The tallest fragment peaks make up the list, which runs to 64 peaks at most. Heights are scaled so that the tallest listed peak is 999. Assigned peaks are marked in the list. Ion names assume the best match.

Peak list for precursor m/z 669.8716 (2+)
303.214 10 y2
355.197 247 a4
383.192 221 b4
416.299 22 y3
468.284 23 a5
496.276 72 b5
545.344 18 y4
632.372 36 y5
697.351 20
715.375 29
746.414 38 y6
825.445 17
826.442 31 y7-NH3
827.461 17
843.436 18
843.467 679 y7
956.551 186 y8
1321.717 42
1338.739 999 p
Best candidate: (-17.03)-QTGILPNSELRK - near certain
Molecular formula: C58H99N17O19; Precursor mass error: -1.2 ppm; Share of listed intensity explained: 95%; Backbone bonds with an ion: 7 of 11; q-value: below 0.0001; Source protein: SusC-like TonB-dependent receptor (Fjoh_0403, A5FMY7); Position in protein: 387-398; Organism: Flavobacterium johnsoniae; Measured neutral mass: 1337.729 Da; Order not shown by the fragments: Q1-I4, R11-K12

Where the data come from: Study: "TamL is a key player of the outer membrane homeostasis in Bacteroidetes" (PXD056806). The analysed material came from Flavobacterium johnsoniae. The sample: medium: CYE medium. The peptides result from digestion with trypsin. The mass spectrometer was timsTOF Pro.